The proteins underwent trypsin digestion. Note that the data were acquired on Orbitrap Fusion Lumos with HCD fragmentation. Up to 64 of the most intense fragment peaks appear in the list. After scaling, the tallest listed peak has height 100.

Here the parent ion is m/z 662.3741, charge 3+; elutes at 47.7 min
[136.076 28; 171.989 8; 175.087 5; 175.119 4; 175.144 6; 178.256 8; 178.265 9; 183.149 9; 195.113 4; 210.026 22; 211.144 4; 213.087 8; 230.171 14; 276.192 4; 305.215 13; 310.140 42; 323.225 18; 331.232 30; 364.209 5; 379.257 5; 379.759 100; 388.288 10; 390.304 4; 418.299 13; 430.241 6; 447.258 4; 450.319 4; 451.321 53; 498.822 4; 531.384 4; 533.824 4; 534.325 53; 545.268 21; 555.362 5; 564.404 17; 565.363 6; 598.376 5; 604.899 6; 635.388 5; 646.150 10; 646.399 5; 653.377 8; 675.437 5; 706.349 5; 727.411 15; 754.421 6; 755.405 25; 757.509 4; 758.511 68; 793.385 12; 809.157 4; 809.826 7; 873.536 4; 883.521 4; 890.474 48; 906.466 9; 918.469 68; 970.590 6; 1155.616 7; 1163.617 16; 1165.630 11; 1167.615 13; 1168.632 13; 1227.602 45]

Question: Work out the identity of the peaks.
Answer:
451.321 → y1
564.404 → y2
331.232 → y3++
758.511 → y4
379.759 → y4++
873.536 → y5
970.590 → y6
534.325 → y7++
430.241 → b4
545.268 → b5
755.405 → b7
918.469 → b8
1227.602 → b11
727.411 → a7
890.474 → a8
183.149 → internal-PI-CO
195.113 → internal-PP
211.144 → internal-PI
213.087 → internal-DP
310.140 → internal-PPD
136.076 → Imm-Y
305.215 → tag ion

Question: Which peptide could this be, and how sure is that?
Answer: TTARDPIYPPDPPIK(+304.21)
P(correct): 99%

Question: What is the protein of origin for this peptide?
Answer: Titin (Ttn, A2ASS6), residues 17792 to 17806.

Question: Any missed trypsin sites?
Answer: Yes; the enzyme missed 1, after R4.

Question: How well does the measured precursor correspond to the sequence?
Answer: Expected m/z 662.3724; deviation +2.5 ppm.